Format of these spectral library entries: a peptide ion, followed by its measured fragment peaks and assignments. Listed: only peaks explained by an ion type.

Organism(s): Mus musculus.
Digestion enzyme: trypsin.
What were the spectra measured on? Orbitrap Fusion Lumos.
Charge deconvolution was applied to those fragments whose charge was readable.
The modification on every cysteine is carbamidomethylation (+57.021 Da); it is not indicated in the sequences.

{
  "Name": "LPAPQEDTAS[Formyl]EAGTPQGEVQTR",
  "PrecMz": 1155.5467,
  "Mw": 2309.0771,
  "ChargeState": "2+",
  "MZ": [914.468, 2028.913, 1072.531, 1387.646, 1559.728, 1143.572, 1674.752, 1458.678, 2011.901, 2197.000, 689.359, 503.293, 470.189, 226.119, 355.161, 211.144, 404.227, 1803.819, 183.149, 751.364, 642.271, 1272.624, 1005.963, 282.182, 276.169],
  "i": [100, 82, 38, 29, 28, 27, 21, 21, 17, 16, 15, 14, 13, 12, 12, 11, 9, 9, 7, 7, 6, 6, 5, 4, 4],
  "label": ["y8", "y19", "y10", "y13", "y15", "y11", "y16", "y14", "y19-NH3", "y21", "y6", "y4", "internal-PQED", "internal-PQ", "internal-PQE", "b2", "y3", "y17", "a2", "b7", "internal-PQEDTA", "y12", "y19-H2O^2", "b3", "y2"]
}
Confidence: 0.90

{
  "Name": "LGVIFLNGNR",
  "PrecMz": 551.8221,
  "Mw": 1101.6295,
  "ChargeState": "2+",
  "MZ": [720.380, 833.464, 573.312, 270.182, 989.553, 460.228, 171.113, 932.530, 703.355, 233.165, 261.160, 346.184, 185.165, 355.272, 443.201, 175.119, 417.250, 556.286, 816.442, 120.081, 213.160, 502.340, 383.267, 972.528, 530.335, 329.158, 143.118, 242.187],
  "i": [100, 58, 37, 30, 22, 19, 10, 8, 6, 6, 6, 5, 5, 5, 4, 4, 4, 3, 3, 3, 2, 2, 2, 2, 1, 1, 1, 1],
  "label": ["y6", "y7", "y5", "b3", "y9", "y4", "b2", "y8", "y6-NH3", "internal-IF-CO", "internal-IF", "y3", "internal-VI-CO", "a4", "y4-NH3", "y1", "internal-GVIF", "y5-NH3", "y7-NH3", "Imm-F", "internal-VI", "a5", "b4", "y9-NH3", "b5", "y3-NH3", "a2", "a3"]
}
Confidence: 0.99

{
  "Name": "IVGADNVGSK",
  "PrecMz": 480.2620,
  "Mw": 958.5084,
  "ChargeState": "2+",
  "MZ": [747.364, 185.165, 129.102, 846.431, 291.168, 147.113, 213.160, 504.277, 159.077, 619.306, 130.087, 729.351, 690.342, 390.234, 157.097, 234.145, 187.072],
  "i": [100, 63, 28, 21, 19, 14, 11, 9, 8, 8, 8, 7, 7, 6, 5, 5, 5],
  "label": ["y8", "a2", "y1-H2O", "y9", "y3", "y1", "b2", "y5", "internal-AD-CO", "y6", "y1-NH3", "y8-H2O", "y7", "y4", "internal-VG", "y2", "internal-AD"]
}
Confidence: 0.99

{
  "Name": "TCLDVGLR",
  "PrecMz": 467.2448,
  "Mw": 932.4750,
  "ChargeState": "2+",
  "MZ": [672.409, 559.326, 444.295, 175.119, 262.087, 345.226],
  "i": [100, 70, 61, 60, 32, 17],
  "label": ["y6", "y5", "y4", "y1", "b2", "y3"]
}
Confidence: 0.99

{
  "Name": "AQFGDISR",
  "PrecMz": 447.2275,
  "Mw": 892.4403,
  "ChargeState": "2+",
  "MZ": [694.352, 547.285, 375.236, 200.103, 183.077, 805.384, 175.119, 804.400, 320.125, 120.081, 245.125],
  "i": [100, 36, 33, 30, 24, 18, 18, 11, 10, 10, 8],
  "label": ["y6", "y5", "y3", "b2", "b2-NH3", "y7-NH3", "y1", "y7-H2O", "internal-FGD", "Imm-F", "y2-NH3"]
}
Confidence: 0.98